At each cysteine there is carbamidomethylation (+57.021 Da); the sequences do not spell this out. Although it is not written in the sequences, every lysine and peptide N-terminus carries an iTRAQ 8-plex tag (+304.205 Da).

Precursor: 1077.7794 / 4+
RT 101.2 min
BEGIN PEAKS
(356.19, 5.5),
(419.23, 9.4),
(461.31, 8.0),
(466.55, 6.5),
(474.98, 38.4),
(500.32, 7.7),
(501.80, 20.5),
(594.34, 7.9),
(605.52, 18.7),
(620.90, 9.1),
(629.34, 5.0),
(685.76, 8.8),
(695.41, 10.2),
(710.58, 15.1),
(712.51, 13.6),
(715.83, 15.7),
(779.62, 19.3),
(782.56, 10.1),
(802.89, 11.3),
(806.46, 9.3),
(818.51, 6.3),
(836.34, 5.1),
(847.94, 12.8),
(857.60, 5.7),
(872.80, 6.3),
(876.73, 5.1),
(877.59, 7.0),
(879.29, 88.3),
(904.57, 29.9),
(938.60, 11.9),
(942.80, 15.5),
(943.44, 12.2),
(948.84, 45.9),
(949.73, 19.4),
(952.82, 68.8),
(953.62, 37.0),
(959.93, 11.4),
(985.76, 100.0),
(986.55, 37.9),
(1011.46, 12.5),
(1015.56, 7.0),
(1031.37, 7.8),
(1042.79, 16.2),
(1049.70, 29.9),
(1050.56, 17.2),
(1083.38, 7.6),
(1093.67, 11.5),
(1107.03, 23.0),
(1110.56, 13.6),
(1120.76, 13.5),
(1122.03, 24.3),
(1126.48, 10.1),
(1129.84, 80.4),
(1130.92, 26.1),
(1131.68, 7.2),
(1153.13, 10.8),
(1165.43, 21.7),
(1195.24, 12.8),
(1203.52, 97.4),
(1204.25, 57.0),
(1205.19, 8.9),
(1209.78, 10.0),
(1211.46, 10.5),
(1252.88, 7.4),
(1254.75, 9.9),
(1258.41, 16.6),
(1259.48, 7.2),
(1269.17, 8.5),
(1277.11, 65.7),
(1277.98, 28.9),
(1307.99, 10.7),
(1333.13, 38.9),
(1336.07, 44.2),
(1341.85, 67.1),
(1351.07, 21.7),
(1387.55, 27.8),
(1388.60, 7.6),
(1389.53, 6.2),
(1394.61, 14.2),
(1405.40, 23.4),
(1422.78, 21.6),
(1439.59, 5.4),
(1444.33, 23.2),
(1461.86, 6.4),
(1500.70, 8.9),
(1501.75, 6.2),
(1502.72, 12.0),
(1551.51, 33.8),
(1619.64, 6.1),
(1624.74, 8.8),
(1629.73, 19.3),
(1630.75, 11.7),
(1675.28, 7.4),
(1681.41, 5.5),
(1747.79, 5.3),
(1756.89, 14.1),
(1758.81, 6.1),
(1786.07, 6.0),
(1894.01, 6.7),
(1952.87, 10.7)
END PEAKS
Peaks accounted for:
m/z 419.23: y3 +PFR
m/z 948.84: y5 +PK
m/z 474.98: y5²⁺
m/z 1307.99: y8 +VFI
m/z 1422.78: y9 +D
m/z 985.76: y14²⁺
m/z 1049.70: y15²⁺ +Q
m/z 1203.52: y17²⁺ +FC
m/z 802.89: y17³⁺
m/z 1277.11: y18²⁺ +F
m/z 695.41: b3 +CTE
m/z 1387.55: b9
m/z 1500.70: b10 +L
m/z 1756.89: b12 +QQ
m/z 879.29: b12²⁺
m/z 952.82: b13²⁺ +F
m/z 782.56: a4
m/z 1129.84: y16²⁺ or b7
m/z 949.73: y5 iso1
m/z 1388.60: b9 iso1
m/z 1501.75: b10 iso1
Plausible peptides: {"CTEDM[Oxidation]TAEELQQFFCQYGEVVDVFIPKPFR": "90%"}
Modifications: oxidation on M5
Theoretical neutral mass: 4307.0839 Da
Mass error: +1.1 ppm
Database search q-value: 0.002
Order not shown by the fragments: C1-E3, D4-E9, F14-C15, Y17-V21, V23-I25, P26-K27, P28-R30

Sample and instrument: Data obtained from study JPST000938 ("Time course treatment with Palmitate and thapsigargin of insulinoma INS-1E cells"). This one is from Rattus rattus. Sample details: material: INS-1E insulinoma cells; strain: INS-1E. Enzyme used for proteolysis: trypsin. Tandem mass spectra were obtained on LTQ Orbitrap Velos by means of CID fragmentation. Expect fragment mass errors of up to 0.5 m/z.